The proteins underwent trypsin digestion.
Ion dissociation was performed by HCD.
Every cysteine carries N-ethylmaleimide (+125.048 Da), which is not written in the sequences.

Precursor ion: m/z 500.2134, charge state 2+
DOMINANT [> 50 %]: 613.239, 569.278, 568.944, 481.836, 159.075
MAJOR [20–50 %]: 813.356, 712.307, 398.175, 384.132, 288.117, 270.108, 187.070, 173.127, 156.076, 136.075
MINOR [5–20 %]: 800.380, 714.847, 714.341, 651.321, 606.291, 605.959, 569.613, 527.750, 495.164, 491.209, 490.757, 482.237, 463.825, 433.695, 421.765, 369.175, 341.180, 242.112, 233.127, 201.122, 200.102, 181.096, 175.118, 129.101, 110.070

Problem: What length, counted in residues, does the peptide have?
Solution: Number of residues: 8.

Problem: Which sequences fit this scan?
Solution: {"DATVTQCH": "confident"}

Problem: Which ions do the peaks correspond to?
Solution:
m/z 613.239: y4
m/z 159.075: a2
m/z 813.356: y6
m/z 398.175: y6-18(2+)
m/z 384.132: y2
m/z 712.307: y5
m/z 270.108: b3-18
m/z 187.070: b2
m/z 173.127: TV-28 internal
m/z 288.117: b3
m/z 156.076: y1
m/z 491.209: prec-18(2+)
m/z 110.070: imm H
m/z 369.175: b4-18
m/z 201.122: TV internal
m/z 495.164: y3-17
m/z 433.695: y7-18(2+)

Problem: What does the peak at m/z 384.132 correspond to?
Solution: The signal at m/z 384.132 corresponds to y2, namely the last 2 residues (CH), charge 1+.

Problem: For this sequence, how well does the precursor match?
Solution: Taking 500.2136 as the calculated m/z, the error equals -0.5 ppm.

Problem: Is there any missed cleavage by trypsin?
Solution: Missed cleavages: none.

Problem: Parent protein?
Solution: BY PROTMAP: gi|342320486|gb|EGU12426.1| C-1-tetrahydrofolate synthase [Rhodotorula glutinis ATCC 204091] (FGENESH: predicted gene_7.245, A0A0K3CE32, Rhodotorula toruloides), residues 259 to 266; the same sequence is also encoded elsewhere (other genes: 3).